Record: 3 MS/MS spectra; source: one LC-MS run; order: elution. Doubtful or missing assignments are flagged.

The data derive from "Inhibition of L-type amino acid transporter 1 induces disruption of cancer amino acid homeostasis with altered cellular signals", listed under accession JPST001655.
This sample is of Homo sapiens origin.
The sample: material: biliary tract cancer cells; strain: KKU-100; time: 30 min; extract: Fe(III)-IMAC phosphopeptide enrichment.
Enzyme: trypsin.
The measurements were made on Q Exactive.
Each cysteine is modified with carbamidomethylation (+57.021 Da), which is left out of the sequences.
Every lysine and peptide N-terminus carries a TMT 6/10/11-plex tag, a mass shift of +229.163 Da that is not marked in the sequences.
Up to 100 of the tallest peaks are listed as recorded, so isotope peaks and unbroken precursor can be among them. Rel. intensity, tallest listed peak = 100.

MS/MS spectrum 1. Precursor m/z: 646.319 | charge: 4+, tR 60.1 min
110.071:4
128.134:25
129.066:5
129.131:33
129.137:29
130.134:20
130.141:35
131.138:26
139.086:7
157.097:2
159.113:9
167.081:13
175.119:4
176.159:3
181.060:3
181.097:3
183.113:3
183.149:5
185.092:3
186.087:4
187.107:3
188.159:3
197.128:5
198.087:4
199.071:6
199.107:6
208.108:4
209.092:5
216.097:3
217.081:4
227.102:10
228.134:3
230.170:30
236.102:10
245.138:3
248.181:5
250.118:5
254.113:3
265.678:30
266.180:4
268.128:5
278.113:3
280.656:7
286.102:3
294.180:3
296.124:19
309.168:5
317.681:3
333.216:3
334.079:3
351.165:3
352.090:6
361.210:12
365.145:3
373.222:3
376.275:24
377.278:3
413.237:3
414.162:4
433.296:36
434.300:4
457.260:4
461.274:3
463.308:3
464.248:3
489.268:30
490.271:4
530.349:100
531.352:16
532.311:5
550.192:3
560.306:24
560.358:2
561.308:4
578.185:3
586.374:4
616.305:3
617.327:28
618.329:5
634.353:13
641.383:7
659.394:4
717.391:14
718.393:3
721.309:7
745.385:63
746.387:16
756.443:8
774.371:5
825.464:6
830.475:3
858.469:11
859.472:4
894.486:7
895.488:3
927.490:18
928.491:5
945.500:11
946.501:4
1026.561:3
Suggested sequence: MQAGQISVQSSEPSS(+79.97)PEPGK (prob. 0.95)
Elemental formula: C100[13C]8H179N26[15N]2O40PS | Bond coverage: 12 of 19 | Neutral mass: 2581.247 Da
Annotated peaks: y1 +K at 376.275; y2 +G at 433.296; y3 +P at 530.349; y3^2+ at 265.678; y4 +E at 659.394; y5 +P at 756.443; b1 +M at 361.210; b2 +Q at 489.268; b3 +A at 560.306; b4 +G at 617.327; b5 +Q at 745.385; b6 +I at 858.469; b7 +S at 945.500; y4-18 at 641.383; y6-98 at 825.464; y6-98^2+ at 413.237; b7-18 at 927.490; b8-18 at 1026.561; a1 at 333.216; a2 at 461.274; a3 at 532.311; a5 at 717.391; a6 at 830.475; internal-AG at 129.066; internal-PS-28 at 157.097; internal-SV-28 at 159.113; internal-PS-18 at 167.081; internal-PS at 185.092; internal-GQ at 186.087; internal-SV at 187.107; internal-QS-18 at 198.087; internal-SE-18 at 199.071; internal-EP-28 at 199.107; internal-EP-18 at 209.092; internal-QS at 216.097; internal-SE at 217.081; internal-EP at 227.102; internal-VQ at 228.134; internal-PSS(+79.97)-18 at 334.079; internal-PSS(+79.97) at 352.090; internal-PSS(+79.97)PE at 578.185; whole tag at 230.170; reporter at 128.134; reporter at 129.131; reporter at 129.137; reporter at 130.134; reporter at 130.141; reporter at 131.138; y3^2+ isotope at 266.180; y1 isotope at 377.278; y2 isotope at 434.300; b2 isotope at 490.271; y3 isotope at 531.352; b3 isotope at 561.308; b4 isotope at 618.329; a5 isotope at 718.393; b5 isotope at 746.387; b6 isotope at 859.472; b7-18 isotope at 928.491; b7 isotope at 946.501

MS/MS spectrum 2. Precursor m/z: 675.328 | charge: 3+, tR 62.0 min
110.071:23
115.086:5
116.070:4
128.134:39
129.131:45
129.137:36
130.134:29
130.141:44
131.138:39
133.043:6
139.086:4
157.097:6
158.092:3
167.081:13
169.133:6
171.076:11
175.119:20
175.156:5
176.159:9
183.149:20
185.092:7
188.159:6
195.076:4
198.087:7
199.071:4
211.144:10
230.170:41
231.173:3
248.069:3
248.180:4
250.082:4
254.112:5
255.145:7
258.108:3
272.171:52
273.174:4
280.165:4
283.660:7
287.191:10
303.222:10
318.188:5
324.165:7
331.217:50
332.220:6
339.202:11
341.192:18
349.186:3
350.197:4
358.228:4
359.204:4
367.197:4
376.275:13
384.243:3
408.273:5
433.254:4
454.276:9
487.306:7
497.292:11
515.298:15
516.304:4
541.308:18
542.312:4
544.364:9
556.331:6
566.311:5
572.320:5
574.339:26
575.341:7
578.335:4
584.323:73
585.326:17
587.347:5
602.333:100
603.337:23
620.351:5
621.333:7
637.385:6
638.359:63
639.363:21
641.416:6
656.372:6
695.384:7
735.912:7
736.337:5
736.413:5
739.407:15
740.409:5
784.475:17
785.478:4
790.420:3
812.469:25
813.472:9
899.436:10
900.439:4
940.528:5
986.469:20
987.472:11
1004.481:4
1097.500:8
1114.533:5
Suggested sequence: TPSSPLQSCTPSLS(+79.97)PR (prob. 0.98)
Elemental formula: C79[13C]4H140N22[15N]O31PS | Bond coverage: 8 of 15 | Neutral mass: 2022.962 Da
Annotated peaks: y1 +R at 175.119; y2 +P at 272.171; y6 at 736.337; b1 +T at 331.217; b3 +PS at 515.298; b4 +S at 602.333; b6 +PL at 812.469; b7 +Q at 940.528; y1-17 at 158.092; y2-17 at 255.145; y3-98 at 341.192; y4-98 at 454.276; y5-98 at 541.308; y6-98 at 638.359; y7-98 at 739.407; y8-98 at 899.436; y9-98 at 986.469; y10-98 at 1114.533; b3-18 at 497.292; b4-18 at 584.323; a1 at 303.222; a3 at 487.306; a4 at 574.339; a6 at 784.475; internal-PS-28 at 157.097; internal-PS-18 at 167.081; internal-PL-28 at 183.149; internal-PS at 185.092; internal-PL at 211.144; internal-SC at 248.069; internal-PLQ at 339.202; immonium C(cam) at 133.043; whole tag at 230.170; reporter at 128.134; reporter at 129.131; reporter at 129.137; reporter at 130.134; reporter at 130.141; reporter at 131.138; whole tag isotope at 231.173; y2 isotope at 273.174; b1 isotope at 332.220; b3 isotope at 516.304; y5-98 isotope at 542.312; a4 isotope at 575.341; b4-18 isotope at 585.326; b4 isotope at 603.337; y6-98 isotope at 639.363; y7-98 isotope at 740.409; a6 isotope at 785.478; b6 isotope at 813.472; y8-98 isotope at 900.439; y9-98 isotope at 987.472

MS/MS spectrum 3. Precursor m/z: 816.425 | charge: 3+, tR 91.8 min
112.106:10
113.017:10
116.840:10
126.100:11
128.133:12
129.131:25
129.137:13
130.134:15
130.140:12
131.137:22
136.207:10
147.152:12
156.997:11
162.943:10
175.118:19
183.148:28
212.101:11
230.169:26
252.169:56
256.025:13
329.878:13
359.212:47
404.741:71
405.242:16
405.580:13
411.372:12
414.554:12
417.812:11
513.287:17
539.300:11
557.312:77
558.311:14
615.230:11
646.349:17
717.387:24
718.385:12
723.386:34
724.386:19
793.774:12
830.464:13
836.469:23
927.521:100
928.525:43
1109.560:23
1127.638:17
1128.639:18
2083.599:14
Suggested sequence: EPTPS(+79.97)IASDISLPIATQELR (prob. 0.65); or EPTPSIAS(+79.97)DISLPIATQELR (prob. 0.30)
Same sequence; the site is what is uncertain.
Neutral mass: 2446.253 Da
Annotated peaks, assuming the first: y1 +R at 175.118; y5 at 646.349; y6 +A at 717.387; y7 +I at 830.464; y8 +P at 927.521; y10 +SL at 1127.638; b1 +E at 359.212; b3 +PT at 557.312; b3-18 at 539.300; b5-98 at 723.386; b6-98 at 836.469; b9-98 at 1109.560; whole tag at 230.169; reporter at 128.133; reporter at 129.131; reporter at 129.137; reporter at 130.134; reporter at 130.140; reporter at 131.137; b3 isotope at 558.311; y6 isotope at 718.385; b5-98 isotope at 724.386; y8 isotope at 928.525; y10 isotope at 1128.639